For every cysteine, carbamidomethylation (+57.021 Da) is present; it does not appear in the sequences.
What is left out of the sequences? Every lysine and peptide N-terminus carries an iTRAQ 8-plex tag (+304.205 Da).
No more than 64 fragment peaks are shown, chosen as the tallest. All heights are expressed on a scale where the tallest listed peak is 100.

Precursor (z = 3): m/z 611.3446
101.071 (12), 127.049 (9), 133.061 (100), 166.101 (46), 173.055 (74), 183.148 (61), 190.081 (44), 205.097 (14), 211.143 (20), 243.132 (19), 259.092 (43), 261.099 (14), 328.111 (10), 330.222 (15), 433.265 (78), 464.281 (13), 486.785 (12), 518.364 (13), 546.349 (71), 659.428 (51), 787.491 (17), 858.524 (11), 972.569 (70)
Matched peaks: [(133.061, "y1 +N"), (190.081, "y2 +G"), (433.265, "b1 +Q"), (546.349, "b2 +L"), (659.428, "b3 +L"), (787.491, "b4 +Q"), (858.524, "b5 +A"), (972.569, "b6 +N"), (173.055, "y2-NH3"), (518.364, "a2"), (183.148, "PI-CO internal"), (205.097, "FG internal"), (211.143, "PI internal"), (243.132, "LE internal"), (101.071, "Imm-Q")]
Call: QLLQANPILEAFGN
Match probability: 65%
Alternative assignments: QIIQANPLLEAFGN (30%)
The sequence fits with Ile and with Leu.

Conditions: The proteins underwent trypsin digestion. MS/MS acquired on Q Exactive.